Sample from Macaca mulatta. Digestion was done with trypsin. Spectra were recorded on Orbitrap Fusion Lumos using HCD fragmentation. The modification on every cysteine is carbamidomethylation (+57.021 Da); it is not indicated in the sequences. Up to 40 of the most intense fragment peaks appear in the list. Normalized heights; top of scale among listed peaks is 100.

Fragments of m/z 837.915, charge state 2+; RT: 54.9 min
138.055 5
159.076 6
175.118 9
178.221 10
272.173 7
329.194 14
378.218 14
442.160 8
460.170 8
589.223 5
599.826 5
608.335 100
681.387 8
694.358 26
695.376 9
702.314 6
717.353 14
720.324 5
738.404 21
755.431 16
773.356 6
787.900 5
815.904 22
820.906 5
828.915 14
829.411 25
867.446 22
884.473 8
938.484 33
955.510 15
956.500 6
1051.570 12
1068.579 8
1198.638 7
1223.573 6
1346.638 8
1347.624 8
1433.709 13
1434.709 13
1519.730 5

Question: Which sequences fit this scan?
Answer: TGEGDFLAEGGGVRGPR, firm, 99%

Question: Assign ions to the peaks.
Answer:
m/z 159.076: b2
m/z 175.118: y1
m/z 272.173: y2
m/z 329.194: y3
m/z 378.218: y8 2+
m/z 442.160: b5-H2O
m/z 460.170: b5
m/z 589.223: b6-H2O
m/z 599.826: y12-NH3 2+
m/z 608.335: y12 2+
m/z 681.387: y7-NH3
m/z 694.358: y14 2+
m/z 702.314: b7-H2O
m/z 720.324: b7
m/z 738.404: y8-NH3
m/z 755.431: y8
m/z 773.356: b8-H2O
m/z 828.915: p-H2O 2+
m/z 829.411: p-NH3 2+
m/z 867.446: y9-NH3
m/z 884.473: y9
m/z 938.484: y10-NH3
m/z 955.510: y10
m/z 1051.570: y11-NH3
m/z 1198.638: y12-NH3
m/z 1346.638: b14

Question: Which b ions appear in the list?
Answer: b2, b5, b7 and b14.

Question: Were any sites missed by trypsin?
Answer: Total missed: 1 (after R14).

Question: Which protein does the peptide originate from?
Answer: Fibrinogen alpha chain (FGA, F6UZ60), residues 49 to 65.

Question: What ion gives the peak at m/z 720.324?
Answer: Peak at m/z 720.324, assigned b7: the first 7 residues (TGEGDFL), charge 1+.